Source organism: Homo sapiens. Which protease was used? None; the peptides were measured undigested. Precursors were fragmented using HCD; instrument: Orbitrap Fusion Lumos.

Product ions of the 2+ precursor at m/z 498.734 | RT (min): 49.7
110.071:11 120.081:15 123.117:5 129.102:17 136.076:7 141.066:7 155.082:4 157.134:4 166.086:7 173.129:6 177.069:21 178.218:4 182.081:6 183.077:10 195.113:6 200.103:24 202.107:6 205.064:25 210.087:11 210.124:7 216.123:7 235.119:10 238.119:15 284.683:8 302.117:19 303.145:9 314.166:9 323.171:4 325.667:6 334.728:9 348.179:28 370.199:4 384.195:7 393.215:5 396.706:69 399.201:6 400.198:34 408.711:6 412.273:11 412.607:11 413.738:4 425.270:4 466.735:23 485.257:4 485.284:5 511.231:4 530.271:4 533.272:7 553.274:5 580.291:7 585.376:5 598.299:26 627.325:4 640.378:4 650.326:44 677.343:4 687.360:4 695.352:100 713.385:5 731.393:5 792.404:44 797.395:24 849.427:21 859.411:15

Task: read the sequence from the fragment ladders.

The neutral mass calculated from the precursor m/z 498.734 and charge 2+ is 995.453 Da.

Starting from water plus a proton (19.018), the y series reads from the C-terminus:
y1 166.086: +147.068 = F
y2 303.145: +137.059 = H
y3 400.198: +97.053 = P
y5 598.299: +198.101 = maybe P + T; order not shown
y6 695.352: +97.053 = P
y7 792.404: +97.052 = P
y8 849.427: +57.023 = G
Delta (MH+ - last y): 147.03 = M(+15.99)

Reading from the N-terminal end, the b series starts at a proton (1.007):
b2 205.064: +204.057 = maybe C + T, or G + M(+15.99); order not shown
b3 302.117: +97.053 = P

From these steps alone: M[Oxidation]GPP[198.101]PHF.

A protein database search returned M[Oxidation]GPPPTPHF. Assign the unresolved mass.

Gap 198.101 -> PT (198.100)
Calculated mass 995.453 Da; observed 995.453 Da.

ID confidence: 99%
Annotation: 166.086 [y1]; 303.145 [y2]; 400.198 [y3]; 598.299 [y5]; 695.352 [y6]; 348.179 [y6++]; 792.404 [y7]; 396.706 [y7++]; 849.427 [y8]; 205.064 [b2]; 302.117 [b3]; 580.291 [y5-H2O]; 677.343 [y6-H2O]; 141.066 [b2-CH4SO]; 238.119 [b3-CH4SO]; 533.272 [b6-CH4SO]; 177.069 [a2]; 466.735 [prec-CH4SO++]; 155.082 [GP internal]; 195.113 [PP internal]; 235.119 [PH internal]; 393.215 [PPPT internal]; 530.271 [PPTPH internal]; 627.325 [PPPTPH internal]; 110.071 [imm. H]; 120.081 [imm. F]